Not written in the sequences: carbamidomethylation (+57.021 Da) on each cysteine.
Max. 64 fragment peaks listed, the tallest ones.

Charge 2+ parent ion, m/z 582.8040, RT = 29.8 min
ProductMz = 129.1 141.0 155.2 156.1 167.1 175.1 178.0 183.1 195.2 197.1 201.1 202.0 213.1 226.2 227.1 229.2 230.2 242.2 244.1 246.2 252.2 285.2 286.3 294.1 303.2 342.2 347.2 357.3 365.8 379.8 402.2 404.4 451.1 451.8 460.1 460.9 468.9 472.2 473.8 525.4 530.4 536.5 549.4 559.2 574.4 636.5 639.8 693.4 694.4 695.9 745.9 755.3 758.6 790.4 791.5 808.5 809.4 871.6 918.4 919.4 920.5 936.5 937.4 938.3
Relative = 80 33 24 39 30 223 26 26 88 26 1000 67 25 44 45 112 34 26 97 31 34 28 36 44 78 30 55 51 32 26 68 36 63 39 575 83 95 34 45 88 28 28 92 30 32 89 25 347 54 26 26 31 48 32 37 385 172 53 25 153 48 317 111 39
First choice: DIQDGSFVKR (confidence 99%)
PTMs: none | Elemental formula: C50H81N15O17 | Calculated mass: 1163.5935 Da | Matched intensity: 63% | Bond coverage: 9 of 9 | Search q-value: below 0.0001 | Protein match: Ketol-acid reductoisomerase (NADP(+)) (ilvC, A0QUX8) | Species: Mycolicibacterium smegmatis | Measured neutral mass: 1163.593 Da
Ion assignments: 201.1 a2 | 808.5 y7 | 693.4 y6 | 936.5 y8 | 175.1 y1 | 809.4 y7+i | 919.4 y8-17 | 229.2 b2 | 937.4 y8+i | 468.9 y8^2 | 549.4 y4 | 636.5 y5 | 525.4 y9^2 | 303.2 y2 | 402.2 y3 | 347.2 y6^2 | 694.4 y6+i | 357.3 b3 | 920.5 y8-17+i | 791.5 y7-17 | 472.2 b4 | 790.4 y7-18 | 285.2 y2-18 | 918.4 y8-18

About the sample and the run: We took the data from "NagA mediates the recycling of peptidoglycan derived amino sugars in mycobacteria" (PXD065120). The biological material was derived from Mycolicibacterium smegmatis. Sample details: material: whole cells; medium: Middlebrook 7H9; time: mid-exponential phase (OD600 0.8); genotype: wild type. Cleavage enzyme: trypsin. The mass spectrometer used for acquisition was Orbitrap Fusion. MS2 resolution: low (0.5 m/z tolerance).